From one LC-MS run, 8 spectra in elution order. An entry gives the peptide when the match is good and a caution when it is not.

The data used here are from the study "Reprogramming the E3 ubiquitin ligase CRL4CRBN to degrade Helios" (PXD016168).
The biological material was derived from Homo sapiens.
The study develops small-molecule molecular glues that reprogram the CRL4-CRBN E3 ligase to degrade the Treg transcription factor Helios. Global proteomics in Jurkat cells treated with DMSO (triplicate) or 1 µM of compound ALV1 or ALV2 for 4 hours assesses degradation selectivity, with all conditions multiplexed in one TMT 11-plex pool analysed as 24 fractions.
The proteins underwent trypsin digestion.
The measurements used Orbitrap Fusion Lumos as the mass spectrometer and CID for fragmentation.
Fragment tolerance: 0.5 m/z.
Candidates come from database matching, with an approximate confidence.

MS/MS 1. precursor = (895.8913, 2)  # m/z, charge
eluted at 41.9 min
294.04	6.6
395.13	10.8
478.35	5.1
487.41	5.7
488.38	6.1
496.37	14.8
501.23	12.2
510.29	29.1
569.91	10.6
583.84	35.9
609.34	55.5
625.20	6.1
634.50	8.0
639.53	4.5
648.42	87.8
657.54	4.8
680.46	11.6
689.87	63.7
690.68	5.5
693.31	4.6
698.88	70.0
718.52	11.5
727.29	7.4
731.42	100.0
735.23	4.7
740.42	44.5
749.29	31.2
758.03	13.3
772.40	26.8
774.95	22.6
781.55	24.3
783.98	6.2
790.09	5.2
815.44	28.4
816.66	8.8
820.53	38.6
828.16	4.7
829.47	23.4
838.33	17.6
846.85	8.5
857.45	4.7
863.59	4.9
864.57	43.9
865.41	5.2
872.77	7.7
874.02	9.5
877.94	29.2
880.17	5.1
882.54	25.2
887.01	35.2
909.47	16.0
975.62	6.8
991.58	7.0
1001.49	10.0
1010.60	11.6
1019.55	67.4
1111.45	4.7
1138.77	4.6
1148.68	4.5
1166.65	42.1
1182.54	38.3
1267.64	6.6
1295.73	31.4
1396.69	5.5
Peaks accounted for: 294.04 y2 +C(+57.02)D; 395.13 y3 +T; 496.37 y4 +T; 625.20 y5 +E; 772.40 y6 +F; 909.47 y7 +H; 1010.60 y8 +T; 1111.45 y9 +T; 1182.54 y10 +A; 609.34 b3 +(+229.16)-TYD; 680.46 b4 +A; 781.55 b5 +T; 882.54 b6 +T; 1019.55 b7 +H; 510.29 b7^2+; 1166.65 b8 +F; 583.84 b8^2+; 1295.73 b9 +E; 648.42 b9^2+; 1396.69 b10 +T; 698.88 b10^2+; 829.47 b12^2+ +TC(+57.02); 478.35 y4-H2O; 864.57 b6-H2O; 1001.49 b7-H2O; 1148.68 b8-H2O; 991.58 a7; 1267.64 a9; 887.01 parent-H2O^2+; 865.41 b6-H2O 13C
Rank 1: (+229.16)-TYDATTHFETTC(+57.02)D - 0.99
Calculated monoisotopic mass: 1789.7668 Da
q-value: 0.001
Organism: Homo sapiens
Termini: one end was not made by the enzyme

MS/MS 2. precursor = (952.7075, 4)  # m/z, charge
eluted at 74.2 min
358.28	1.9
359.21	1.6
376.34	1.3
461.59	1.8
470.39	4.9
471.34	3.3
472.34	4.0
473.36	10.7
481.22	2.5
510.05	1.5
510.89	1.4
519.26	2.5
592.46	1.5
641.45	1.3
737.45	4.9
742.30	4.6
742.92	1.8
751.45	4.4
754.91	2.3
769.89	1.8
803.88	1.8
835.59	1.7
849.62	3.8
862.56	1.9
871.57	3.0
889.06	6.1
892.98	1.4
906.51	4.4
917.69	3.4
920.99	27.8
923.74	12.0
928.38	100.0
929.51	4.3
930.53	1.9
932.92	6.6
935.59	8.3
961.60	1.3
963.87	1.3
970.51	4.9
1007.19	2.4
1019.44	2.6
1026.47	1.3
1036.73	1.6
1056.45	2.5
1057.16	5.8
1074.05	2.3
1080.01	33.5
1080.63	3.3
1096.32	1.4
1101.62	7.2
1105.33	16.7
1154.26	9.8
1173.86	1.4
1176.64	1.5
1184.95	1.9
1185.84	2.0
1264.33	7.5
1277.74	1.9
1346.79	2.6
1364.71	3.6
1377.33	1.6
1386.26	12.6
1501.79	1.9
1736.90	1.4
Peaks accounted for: 473.36 y2 +PK(+229.16); 519.26 y6^2+; 1154.26 y17^2+; 1364.71 b12; 751.45 b13^2+ +H; 849.62 b15^2+ +PV; 1101.62 b19^2+; 1264.33 b22^2+ +PID; 1386.26 b24^2+ +ED; 754.91 y11-H3PO4^2+; 923.74 y13-H2O^2+; 1007.19 y15-H3PO4^2+; 1080.01 b28-H3PO4^3+; 1105.33 y17-H3PO4^2+ or y16^2+; 928.38 parent-H3PO4^4+
Rank 1: (+229.16)-SGLSC(+57.02)QVGSATSHPVSC(+57.02)QEPIDEDQRIS(+79.97)PK(+229.16) - 0.95
Calculated monoisotopic mass: 3806.8010 Da
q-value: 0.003
Organism: Homo sapiens

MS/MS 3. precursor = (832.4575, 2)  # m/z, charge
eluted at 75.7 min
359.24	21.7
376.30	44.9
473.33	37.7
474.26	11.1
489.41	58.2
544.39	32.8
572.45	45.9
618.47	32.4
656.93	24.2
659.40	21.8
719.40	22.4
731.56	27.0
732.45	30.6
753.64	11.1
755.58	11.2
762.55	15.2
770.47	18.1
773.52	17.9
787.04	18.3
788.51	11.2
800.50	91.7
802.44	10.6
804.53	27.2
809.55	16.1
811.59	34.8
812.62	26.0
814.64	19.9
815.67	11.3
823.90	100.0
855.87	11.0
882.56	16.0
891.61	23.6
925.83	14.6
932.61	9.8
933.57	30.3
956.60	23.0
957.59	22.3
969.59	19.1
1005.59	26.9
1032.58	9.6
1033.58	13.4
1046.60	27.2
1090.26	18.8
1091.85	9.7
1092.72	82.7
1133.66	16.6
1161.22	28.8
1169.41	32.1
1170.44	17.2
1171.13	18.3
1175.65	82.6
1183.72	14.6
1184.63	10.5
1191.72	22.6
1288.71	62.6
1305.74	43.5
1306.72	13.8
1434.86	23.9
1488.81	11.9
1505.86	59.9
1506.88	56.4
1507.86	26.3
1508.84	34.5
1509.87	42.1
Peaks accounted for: 376.30 y1 +K(+229.16); 489.41 y2 +L; 618.47 y3 +Q(+0.98); 731.56 y4 +I; 891.61 y5 +C(+57.02); 1005.59 y6 +N; 1092.72 y7 +S; 1191.72 y8 +V; 1305.74 y9 +N; 359.24 b1 +(+229.16)-E; 473.33 b2 +N; 572.45 b3 +V; 659.40 b4 +S; 773.52 b5 +N; 933.57 b6 +C(+57.02); 1046.60 b7 +I; 1175.65 b8 +Q(+0.98); 1288.71 b9 +L; 544.39 a3; 823.90 parent-H2O^2+; 474.26 b2 13C; 1306.72 y9 13C
Rank 1: (+229.16)-ENVSNC(+57.02)IQ(+0.98)LK(+229.16) - 0.99
Calculated monoisotopic mass: 1662.9017 Da
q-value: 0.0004
Organism: Homo sapiens

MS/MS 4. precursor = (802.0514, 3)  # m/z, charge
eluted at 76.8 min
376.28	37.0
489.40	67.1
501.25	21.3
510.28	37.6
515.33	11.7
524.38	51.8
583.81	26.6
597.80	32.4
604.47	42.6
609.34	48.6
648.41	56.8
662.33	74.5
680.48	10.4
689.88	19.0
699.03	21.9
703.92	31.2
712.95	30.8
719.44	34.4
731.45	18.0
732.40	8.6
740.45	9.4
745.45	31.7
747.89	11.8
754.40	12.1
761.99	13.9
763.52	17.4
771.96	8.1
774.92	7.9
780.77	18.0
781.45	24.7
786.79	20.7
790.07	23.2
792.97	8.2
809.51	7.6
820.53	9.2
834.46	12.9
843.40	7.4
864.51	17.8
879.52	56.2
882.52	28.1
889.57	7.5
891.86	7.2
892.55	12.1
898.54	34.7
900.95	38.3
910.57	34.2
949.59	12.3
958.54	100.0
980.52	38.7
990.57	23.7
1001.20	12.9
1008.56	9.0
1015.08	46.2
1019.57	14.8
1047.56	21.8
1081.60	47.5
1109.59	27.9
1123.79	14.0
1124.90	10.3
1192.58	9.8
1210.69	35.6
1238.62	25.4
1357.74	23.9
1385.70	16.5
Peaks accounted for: 376.28 y1 +K(+229.16); 489.40 y2 +I; 604.47 y3 +D; 719.44 y4 +D; 879.52 y5 +C(+57.02); 980.52 y6 +T; 1109.59 y7 +T(+27.99); 1238.62 y8 +E; 1385.70 y9 +F; 761.99 y10^2+ +H; 898.54 y13^2+ +ATT; 609.34 b3 +(+229.16)-TYD; 680.48 b4 +A; 781.45 b5 +T; 882.52 b6 +T; 1019.57 b7 +H; 510.28 b7^2+; 583.81 b8^2+ +F; 648.41 b9^2+ +E; 712.95 b10^2+ +T(+27.99); 763.52 b11^2+ +T; 843.40 b12^2+ +C(+57.02); 900.95 b13^2+ +D; 958.54 b14^2+ +D; 1015.08 b15^2+ +I; 889.57 y13-H2O^2+; 662.33 b4-H2O; 864.51 b6-H2O; 703.92 b10-H2O^2+; 754.40 b11-H2O^2+; 834.46 b12-H2O^2+; 891.86 b13-H2O^2+; 949.59 b14-H2O^2+
Rank 1: (+229.16)-TYDATTHFET(+27.99)TC(+57.02)DDIK(+229.16) - 0.35 or (+229.16)-TYDATT(+27.99)HFETTC(+57.02)DDIK(+229.16) - 0.25 or (+229.16)-TYDATTHFETT(+27.99)C(+57.02)DDIK(+229.16) - 0.15 or (+229.16)-TYDAT(+27.99)THFETTC(+57.02)DDIK(+229.16) - 0.10 or something unlisted - 0.15
Positional isomers that this scan does not fully resolve.
Organism: Homo sapiens

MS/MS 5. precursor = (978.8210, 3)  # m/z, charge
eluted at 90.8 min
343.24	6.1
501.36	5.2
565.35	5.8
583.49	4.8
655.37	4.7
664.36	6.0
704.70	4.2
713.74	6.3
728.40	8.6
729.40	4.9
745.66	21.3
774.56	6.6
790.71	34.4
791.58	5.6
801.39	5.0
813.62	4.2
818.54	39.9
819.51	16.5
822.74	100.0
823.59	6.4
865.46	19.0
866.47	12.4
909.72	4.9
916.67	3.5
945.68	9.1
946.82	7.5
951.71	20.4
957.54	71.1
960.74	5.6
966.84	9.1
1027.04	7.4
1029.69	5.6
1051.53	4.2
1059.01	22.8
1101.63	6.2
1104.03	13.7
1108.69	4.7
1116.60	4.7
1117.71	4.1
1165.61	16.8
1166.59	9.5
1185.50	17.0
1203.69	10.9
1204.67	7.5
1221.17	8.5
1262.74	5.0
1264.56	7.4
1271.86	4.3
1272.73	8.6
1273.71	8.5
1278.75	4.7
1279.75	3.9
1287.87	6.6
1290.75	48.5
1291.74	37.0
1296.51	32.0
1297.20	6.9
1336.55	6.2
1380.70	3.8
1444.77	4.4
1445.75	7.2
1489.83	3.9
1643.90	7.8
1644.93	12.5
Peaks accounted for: 565.35 y5; 728.40 y6 +Y; 865.46 y7 +H; 1051.53 y9 +SV; 1108.69 y10 +G; 1165.61 y11 +G; 583.49 y11^2+; 1278.75 y12 +L; 1489.83 y15 +PGG; 745.66 y15^2+; 1643.90 y17 +PG; 822.74 y17^2+; 909.72 y19^2+ +SS; 1296.51 y26^2+; 343.24 b1 +(+229.16)-L; 655.37 b4 +PNT; 818.54 b5 +Y; 1029.69 b7 +PN; 1116.60 b8 +S; 1203.69 b9 +S; 1290.75 b10 +S; 1444.77 b12 +PG; 1104.03 b21^2+; 1185.50 b22^2+ +Y; 813.62 y17-H2O^2+; 1272.73 b10-H2O; 729.40 y6 13C; 819.51 b5 13C; 866.47 y7 13C; 1117.71 b8 13C; 1166.59 y11 13C; 1204.67 b9 13C; 1279.75 y12 13C; 1291.74 b10 13C
Rank 1: (+229.16)-LPNTYPNSSSPGPGGLGGSVHYATM(+15.99)AR via the M+1 peak - 0.90 or (+229.16)-LPNTYPN(+0.98)SSSPGPGGLGGSVHYATM(+15.99)AR - 0.05
A deamidated peptide is hard to tell from a heavier isotope of the unmodified one.
Calculated monoisotopic mass: 2932.4340 Da
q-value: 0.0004
Organism: Homo sapiens

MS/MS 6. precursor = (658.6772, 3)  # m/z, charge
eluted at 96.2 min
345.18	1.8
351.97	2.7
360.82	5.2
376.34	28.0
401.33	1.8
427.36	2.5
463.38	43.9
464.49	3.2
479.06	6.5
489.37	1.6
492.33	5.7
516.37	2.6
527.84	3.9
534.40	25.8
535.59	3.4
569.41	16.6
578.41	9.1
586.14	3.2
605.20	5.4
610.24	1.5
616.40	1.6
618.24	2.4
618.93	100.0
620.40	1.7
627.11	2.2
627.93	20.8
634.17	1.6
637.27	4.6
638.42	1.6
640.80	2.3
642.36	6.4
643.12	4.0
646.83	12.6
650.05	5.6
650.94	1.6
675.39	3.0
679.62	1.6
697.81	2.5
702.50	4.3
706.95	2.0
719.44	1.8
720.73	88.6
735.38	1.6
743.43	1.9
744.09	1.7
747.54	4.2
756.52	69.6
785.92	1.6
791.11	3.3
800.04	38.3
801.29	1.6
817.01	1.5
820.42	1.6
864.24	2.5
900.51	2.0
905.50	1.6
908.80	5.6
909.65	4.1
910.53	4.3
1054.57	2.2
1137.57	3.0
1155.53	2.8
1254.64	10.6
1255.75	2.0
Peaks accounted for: 376.34 y1 +K(+229.16); 463.38 y2 +S; 534.40 y3 +A; 360.82 y4^2+ +W; 605.20 b3 +(+229.16)-NNM(+15.99); 820.42 b5 +TN; 492.33 b6^2+ +Y; 1054.57 b7 +A; 527.84 b7^2+; 1155.53 b8 +T; 1254.64 b9 +V; 627.93 b9^2+; 720.73 b10^2+ +W; 756.52 b11^2+ +A; 800.04 b12^2+ +S; 516.37 y3-H2O; 702.50 y4-H2O; 618.93 b9-H2O^2+; 747.54 b11-H2O^2+; 791.11 b12-H2O^2+; 464.49 y2 13C; 535.59 y3 13C; 1255.75 b9 13C
Rank 1: (+229.16)-NNM(+15.99)TNYATVWASK(+229.16) - 0.99
Calculated monoisotopic mass: 1973.0082 Da
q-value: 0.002
Organism: Homo sapiens
Termini: one end was not made by the enzyme

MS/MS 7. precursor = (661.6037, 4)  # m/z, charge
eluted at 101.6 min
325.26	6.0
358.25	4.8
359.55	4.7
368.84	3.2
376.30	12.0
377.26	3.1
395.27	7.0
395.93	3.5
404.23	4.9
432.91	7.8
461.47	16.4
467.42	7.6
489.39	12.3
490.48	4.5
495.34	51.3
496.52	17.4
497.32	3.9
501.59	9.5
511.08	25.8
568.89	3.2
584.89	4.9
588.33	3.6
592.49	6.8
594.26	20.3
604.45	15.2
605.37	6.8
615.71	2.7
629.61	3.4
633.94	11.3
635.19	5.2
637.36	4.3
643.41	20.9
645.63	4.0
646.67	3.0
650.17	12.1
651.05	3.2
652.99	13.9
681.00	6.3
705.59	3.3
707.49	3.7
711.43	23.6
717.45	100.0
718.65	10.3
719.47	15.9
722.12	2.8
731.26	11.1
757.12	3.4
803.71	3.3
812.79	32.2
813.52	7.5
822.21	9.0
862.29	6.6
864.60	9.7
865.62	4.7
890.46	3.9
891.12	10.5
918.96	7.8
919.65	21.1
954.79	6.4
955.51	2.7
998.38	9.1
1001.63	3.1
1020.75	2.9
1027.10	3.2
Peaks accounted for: 376.30 y1 +K(+229.16); 489.39 y2 +I; 604.45 y3 +D; 717.45 y4 +I; 864.60 y5 +F; 1001.63 y6 +H; 501.59 y6^2+; 731.26 y10^2+; 812.79 y11^2+ +Y; 998.38 y16^2+; 358.25 b1 +(+229.16)-Q; 495.34 b2 +H; 325.26 b4^2+ +PG; 461.47 b8^2+; 511.08 b9^2+ +V; 707.49 b12^2+ +YET; 822.21 b14^2+ +TQ; 643.41 b16^3+ +HF; 467.42 a2; 594.26 y13^3+ or b15^3+; 719.47 b5-NH3 or b18^3+; 377.26 y1 13C; 490.48 y2 13C; 496.52 b2 13C; 605.37 y3 13C; 865.62 y5 13C
Rank 1: (+229.16)-QHPGSAGGVYETTQHFIDIK(+229.16) - 0.99
Calculated monoisotopic mass: 2642.3858 Da
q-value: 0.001
Organism: Homo sapiens
Termini: one end was not made by the enzyme

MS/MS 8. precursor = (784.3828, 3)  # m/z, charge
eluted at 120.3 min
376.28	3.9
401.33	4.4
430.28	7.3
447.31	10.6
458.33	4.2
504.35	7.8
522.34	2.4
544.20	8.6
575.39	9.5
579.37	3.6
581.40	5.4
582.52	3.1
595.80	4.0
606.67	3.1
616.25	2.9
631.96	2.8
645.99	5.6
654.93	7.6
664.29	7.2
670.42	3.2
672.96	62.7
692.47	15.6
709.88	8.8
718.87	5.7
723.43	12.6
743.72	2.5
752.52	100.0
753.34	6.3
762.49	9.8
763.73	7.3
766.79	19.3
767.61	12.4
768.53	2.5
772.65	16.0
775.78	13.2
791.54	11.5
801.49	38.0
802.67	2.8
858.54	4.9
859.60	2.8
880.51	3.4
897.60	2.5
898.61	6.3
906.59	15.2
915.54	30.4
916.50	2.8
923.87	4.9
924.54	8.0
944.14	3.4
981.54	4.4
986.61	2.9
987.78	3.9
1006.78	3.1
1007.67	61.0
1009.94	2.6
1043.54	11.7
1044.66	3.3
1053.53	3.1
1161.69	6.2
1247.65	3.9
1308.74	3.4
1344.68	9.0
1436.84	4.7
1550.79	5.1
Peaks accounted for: 447.31 y5; 575.39 y6 +Q; 801.49 y8 +PE; 401.33 y8^2+; 915.54 y9 +N; 458.33 y9^2+; 1043.54 y10 +Q; 522.34 y10^2+; 595.80 y11^2+ +F; 1247.65 y12 +G; 1344.68 y13 +P; 672.96 y13^2+; 723.43 y14^2+ +T; 579.37 b3 +(+229.16)-SMM; 692.47 b4 +I; 791.54 b5 +V; 906.59 b6 +D; 1007.67 b7 +T; 1161.69 b9 +PG; 1308.74 b10 +F; 654.93 b10^2+; 1436.84 b11 +Q; 718.87 b11^2+; 1550.79 b12 +N; 775.78 b12^2+; 981.54 b16^2+; 1053.53 b18^2+ +GS; 897.60 y9-H2O; 772.65 y15-NH3^2+; 645.99 b10-H2O^2+; 709.88 b11-H2O^2+; 802.67 y8 13C; 916.50 y9 13C
Rank 1: (+229.16)-SMMIVDTPGFQNPEQGGSAR - 0.99
Calculated monoisotopic mass: 2350.1249 Da
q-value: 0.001
Organism: Homo sapiens
Termini: one end was not made by the enzyme